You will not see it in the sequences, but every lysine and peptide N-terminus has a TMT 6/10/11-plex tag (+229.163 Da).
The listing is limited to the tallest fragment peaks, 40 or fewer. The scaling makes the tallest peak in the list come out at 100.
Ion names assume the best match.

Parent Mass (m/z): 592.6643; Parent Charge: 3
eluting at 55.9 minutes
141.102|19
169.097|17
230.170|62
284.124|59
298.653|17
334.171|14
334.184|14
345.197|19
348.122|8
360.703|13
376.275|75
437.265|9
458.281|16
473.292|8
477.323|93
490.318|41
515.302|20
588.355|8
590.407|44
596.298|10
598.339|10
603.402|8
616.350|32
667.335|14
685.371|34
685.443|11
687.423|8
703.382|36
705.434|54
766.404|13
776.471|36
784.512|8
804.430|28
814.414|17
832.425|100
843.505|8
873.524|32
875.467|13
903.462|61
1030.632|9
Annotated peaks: 376.275 -> y1 +K | 477.323 -> y2 +T | 590.407 -> y3 +L | 705.434 -> y4 +D | 776.471 -> y5 +A | 873.524 -> y6 +P | 437.265 -> y6++ | 345.197 -> b1 +D | 458.281 -> b2 +L | 515.302 -> b3 +G | 616.350 -> b4 +T | 703.382 -> b5 +S | 832.425 -> b6 +E | 903.462 -> b7 +A | 687.423 -> y4-H2O | 598.339 -> b4-H2O | 685.371 -> b5-H2O | 814.414 -> b6-H2O | 588.355 -> a4 | 804.430 -> a6 | 875.467 -> a7 | 141.102 -> int AP-CO | 169.097 -> int AP | 284.124 -> int PAD | 230.170 -> intact tag
Top hit: DLGTSEAPADLTK (0.99)
Mods: only the fixed ones
Molecular formula: C71[13C]8H132N16[15N]2O27
Precursor error: -0.4 ppm
Matched intensity: 82%
Cleavages seen: 12 of 12
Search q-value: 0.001

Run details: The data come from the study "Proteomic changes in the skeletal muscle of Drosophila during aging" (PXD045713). Sample origin: Drosophila melanogaster. Sample conditions: run type: fraction series; strain: w1118; material: thorax (skeletal muscle), male; mixed conditions: age 1 week and 8 weeks; fraction: 6. Proteolysis: trypsin. These are HCD spectra acquired on Orbitrap Fusion.